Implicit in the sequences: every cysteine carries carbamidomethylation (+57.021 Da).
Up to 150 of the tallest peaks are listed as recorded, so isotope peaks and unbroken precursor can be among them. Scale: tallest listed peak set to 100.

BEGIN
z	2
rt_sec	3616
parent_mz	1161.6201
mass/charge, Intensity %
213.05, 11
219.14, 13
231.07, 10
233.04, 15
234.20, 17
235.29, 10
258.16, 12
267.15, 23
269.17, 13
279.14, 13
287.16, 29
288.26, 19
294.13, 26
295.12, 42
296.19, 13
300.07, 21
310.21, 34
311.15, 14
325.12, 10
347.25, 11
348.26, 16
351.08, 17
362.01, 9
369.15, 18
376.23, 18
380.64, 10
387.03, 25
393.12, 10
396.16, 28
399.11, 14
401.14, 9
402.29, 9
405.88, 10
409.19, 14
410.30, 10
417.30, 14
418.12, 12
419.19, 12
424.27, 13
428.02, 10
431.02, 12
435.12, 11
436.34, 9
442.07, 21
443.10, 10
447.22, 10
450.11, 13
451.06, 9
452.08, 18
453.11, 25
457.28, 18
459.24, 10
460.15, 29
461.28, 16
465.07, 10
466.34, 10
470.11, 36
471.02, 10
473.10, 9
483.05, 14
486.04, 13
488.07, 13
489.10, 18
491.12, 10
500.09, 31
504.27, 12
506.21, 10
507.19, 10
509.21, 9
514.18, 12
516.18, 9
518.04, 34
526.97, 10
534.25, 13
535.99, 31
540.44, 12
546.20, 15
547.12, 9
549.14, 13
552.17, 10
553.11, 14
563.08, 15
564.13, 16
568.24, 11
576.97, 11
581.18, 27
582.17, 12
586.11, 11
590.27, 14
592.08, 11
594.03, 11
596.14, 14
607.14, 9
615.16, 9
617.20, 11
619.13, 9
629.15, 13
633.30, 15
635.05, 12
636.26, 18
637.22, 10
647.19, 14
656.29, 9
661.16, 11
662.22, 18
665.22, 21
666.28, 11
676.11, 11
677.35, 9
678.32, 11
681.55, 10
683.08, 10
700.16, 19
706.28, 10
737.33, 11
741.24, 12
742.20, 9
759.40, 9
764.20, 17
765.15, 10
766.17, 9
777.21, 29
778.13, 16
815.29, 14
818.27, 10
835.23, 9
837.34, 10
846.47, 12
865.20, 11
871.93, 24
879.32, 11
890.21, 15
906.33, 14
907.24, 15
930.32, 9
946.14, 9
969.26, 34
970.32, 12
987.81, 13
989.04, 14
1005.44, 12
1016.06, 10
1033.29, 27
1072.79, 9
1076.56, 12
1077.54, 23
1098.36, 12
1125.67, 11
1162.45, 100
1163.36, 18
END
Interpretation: YMTGQPVLVGTVAVETSELISK 0.99
PTMs: none
Calculated mass: 2321.2188 Da
Share of listed intensity explained: 15%
Cleavages seen: 12 of 21
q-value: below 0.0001
Protein match: Protein translocase subunit SecA (secA, P28366)
Taxon: Bacillus subtilis
Order taken from the database: Y1-M2, V7-L8, V9-V12, E15-E18, S21-K22
Ions assigned: 234.20 [y_2 +SK], 347.25 [y_3 +I], 460.15 [y_4 +L], 906.33 [y_8], 1005.44 [y_9 +V], 1076.56 [y_10 +A], 295.12 [b_2 +YM], 396.16 [b_3 +T], 453.11 [b_4 +G], 581.18 [b_5 +Q], 678.32 [b_6 +P], 890.21 [b_8 +VL], 435.12 [b_4-H2O], 661.16 [b_6-NH3], 267.15 [a_2], 777.21 [b_7 or y_7], 582.17 [b_5 13C]

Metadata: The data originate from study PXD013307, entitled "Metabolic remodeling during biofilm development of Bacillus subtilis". The sample originates from Bacillus subtilis subsp. subtilis NCIB 3610 = ATCC 6051 = DSM 10. Sample conditions: strain: NCIB 3610; material: pellicle biofilm cells; time: 32 h. Digested with trypsin. The technique used to fragment the peptides was HCD. MS2 resolution: low (0.5 m/z tolerance).